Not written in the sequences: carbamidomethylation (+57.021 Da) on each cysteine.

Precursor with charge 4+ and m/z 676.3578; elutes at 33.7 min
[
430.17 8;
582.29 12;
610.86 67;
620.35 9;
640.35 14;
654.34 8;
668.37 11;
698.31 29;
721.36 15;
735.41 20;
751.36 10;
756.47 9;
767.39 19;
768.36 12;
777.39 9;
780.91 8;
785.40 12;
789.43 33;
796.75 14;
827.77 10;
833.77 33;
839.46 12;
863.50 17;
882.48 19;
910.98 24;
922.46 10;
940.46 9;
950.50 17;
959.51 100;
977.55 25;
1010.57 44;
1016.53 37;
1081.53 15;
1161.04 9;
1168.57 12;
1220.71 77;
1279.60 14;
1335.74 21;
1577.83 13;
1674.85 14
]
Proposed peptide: WQDIKNPGSVNQDPIFKQYSLPK
How sure: almost certain
Modified residues: none; Theoretical neutral mass: 2701.3864 Da; Error: +5.8 ppm; Share of listed intensity explained: 71%; Backbone bonds with an ion: 13 of 22; Neutral mass: 2701.402 Da; Residues whose order the peaks leave open: I4-K5, S9-V10, N11-Q12, P14-I15, Q18-K23
Fragment assignments:
mz,ion
735.41,y6
863.50,y7
1010.57,y8
1220.71,y10
610.86,y10++
1335.74,y11
668.37,y11++
1577.83,y13
789.43,y13++
882.48,y15++
910.98,y16++
959.51,y17++
1016.53,y18++
796.75,y21+++
839.46,y22+++
430.17,b3
785.40,b6
780.91,y13-NH3++
950.50,y17-H2O++
654.34,b5-NH3
767.39,b6-H2O
922.46,b8-NH3
1674.85,b15-H2O

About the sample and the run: Derived from Arabidopsis thaliana. Experimental condition: strain: Col-0; time: 2.5 weeks growth; medium: soil, 16 hour photoperiod. Protease used: trypsin. Acquisition was done on Q Exactive.